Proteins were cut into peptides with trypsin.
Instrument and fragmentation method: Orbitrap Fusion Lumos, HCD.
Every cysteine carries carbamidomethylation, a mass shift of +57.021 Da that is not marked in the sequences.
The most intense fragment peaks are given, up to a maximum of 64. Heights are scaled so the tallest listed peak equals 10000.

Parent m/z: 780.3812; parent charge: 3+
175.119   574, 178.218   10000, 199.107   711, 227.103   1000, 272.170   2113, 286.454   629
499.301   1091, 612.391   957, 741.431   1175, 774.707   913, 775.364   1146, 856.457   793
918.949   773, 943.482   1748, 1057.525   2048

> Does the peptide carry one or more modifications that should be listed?
Yes. To be listed: a diglycine remnant of ubiquitin on K9.

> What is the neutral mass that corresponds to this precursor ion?
2338.122 Da = 3 × (m/z − 1.00728).

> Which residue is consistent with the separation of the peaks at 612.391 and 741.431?
The distance between the peaks is 129.040, which fits the residue mass of glutamate (E), 129.043.

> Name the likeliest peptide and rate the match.
LPEYFFENK(gg)NSDEINIPR
Confidence: 99%

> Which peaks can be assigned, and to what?
175.12 -> y1, 272.17 -> y2, 499.30 -> y4, 612.39 -> y5, 741.43 -> y6, 856.46 -> y7, 943.48 -> y8, 1057.53 -> y9, 918.95 -> y14++, 774.71 -> precursor-NH3+++, 199.11 -> internal PE-CO, 227.10 -> internal PE